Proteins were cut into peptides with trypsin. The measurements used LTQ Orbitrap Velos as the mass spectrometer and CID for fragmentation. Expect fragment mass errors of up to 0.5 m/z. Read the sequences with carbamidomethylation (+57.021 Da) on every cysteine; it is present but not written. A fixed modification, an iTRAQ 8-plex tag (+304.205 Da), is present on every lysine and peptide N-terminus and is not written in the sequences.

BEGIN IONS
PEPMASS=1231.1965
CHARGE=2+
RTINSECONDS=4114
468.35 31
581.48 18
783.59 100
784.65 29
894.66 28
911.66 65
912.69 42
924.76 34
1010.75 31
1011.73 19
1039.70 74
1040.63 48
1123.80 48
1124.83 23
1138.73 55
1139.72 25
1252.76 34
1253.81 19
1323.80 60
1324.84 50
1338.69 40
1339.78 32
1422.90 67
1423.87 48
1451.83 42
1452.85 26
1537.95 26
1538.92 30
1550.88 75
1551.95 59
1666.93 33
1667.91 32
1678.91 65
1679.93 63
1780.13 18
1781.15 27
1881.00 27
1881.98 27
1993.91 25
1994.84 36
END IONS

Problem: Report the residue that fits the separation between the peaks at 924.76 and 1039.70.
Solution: For a gap of 114.94, the match is aspartate (D), with residue mass 115.03.

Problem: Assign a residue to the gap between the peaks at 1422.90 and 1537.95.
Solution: A gap of 115.05 fits aspartate (D), residue mass 115.03.

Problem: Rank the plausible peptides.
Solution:
* YLTLEDVAELVQPSPLTLR (99%)

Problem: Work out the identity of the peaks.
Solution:
468.35,b1+
581.48,b2+
783.59,y7+
784.65,y7+ 13C
894.66,y8-NH3+
911.66,y8+
912.69,y8+ 13C
924.76,b5+
1010.75,y9+
1011.73,y9+ 13C
1039.70,b6+
1040.63,b6+ 13C
1123.80,y10+
1124.83,y10+ 13C
1138.73,b7+
1139.72,b7+ 13C
1252.76,y11+
1253.81,y11+ 13C
1323.80,y12+
1324.84,y12+ 13C
1338.69,b9+
1339.78,b9+ 13C
1422.90,y13+
1423.87,y13+ 13C
1451.83,b10+
1452.85,b10+ 13C
1537.95,y14+
1538.92,y14+ 13C
1550.88,b11+
1551.95,b11+ 13C
1666.93,y15+
1667.91,y15+ 13C
1678.91,b12+
1679.93,b12+ 13C
1780.13,y16+
1881.00,y17+
1881.98,y17+ 13C

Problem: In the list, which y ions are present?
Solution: y7, y8, y9, y10, y11, y12, y13, y14, y15, y16 and y17.

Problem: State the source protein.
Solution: Tripeptidyl-peptidase 1 (Tpp1, Q9EQV6, Rattus norvegicus), residues 79 to 97.

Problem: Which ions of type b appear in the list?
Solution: b1, b2, b5, b6, b7, b9, b10, b11 and b12.

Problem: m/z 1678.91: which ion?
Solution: What appears at m/z 1678.91 is b12+, namely the first 12 residues (YLTLEDVAELVQ), charge 1+.